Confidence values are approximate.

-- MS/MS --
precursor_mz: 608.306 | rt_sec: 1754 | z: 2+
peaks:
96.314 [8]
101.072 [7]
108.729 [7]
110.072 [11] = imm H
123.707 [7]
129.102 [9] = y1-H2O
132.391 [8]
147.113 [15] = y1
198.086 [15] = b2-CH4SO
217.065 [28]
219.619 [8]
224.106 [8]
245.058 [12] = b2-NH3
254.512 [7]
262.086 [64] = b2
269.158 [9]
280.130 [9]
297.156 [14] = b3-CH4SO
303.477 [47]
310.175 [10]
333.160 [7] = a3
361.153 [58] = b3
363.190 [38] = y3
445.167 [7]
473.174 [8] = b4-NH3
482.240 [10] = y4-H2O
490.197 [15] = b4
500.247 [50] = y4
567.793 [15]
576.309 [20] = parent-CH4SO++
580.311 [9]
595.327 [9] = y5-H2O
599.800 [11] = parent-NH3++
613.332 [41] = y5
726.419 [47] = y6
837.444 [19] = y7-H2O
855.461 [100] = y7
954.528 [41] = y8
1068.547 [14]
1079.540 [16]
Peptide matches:
- M[Oxidation]NVEILHSEK [0.99]
Modified residues: oxidation on M1
Molecular formula: C51H86N14O18S
Theoretical neutral mass: 1214.5965 Da
Bond coverage: 7 of 9
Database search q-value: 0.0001
Protein match: Eukaryotic translation initiation factor 3 subunit J (eIF3j, Q7K550)
Residues: 181-190
Organism: Drosophila melanogaster
Measured neutral mass: 1214.597 Da
Order not shown by the fragments: M1-N2, S8-E9

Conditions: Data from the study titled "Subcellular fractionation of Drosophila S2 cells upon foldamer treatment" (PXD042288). The material is from Drosophila melanogaster. The study examines how synthetic foldamers that mimic double-stranded DNA affect the chromatin-bound proteome, with a focus on interference with the origin recognition complex. Drosophila cells were grown with 10 µM foldamer or without foldamer for 48 h, then separated into subcellular fractions for proteomic comparison. Conditions of this sample: material: cultured cells; medium: Schneider's Drosophila medium; time: 48 h. Protease for the digest: trypsin. Instrument = Q Exactive HF; fragmentation = HCD.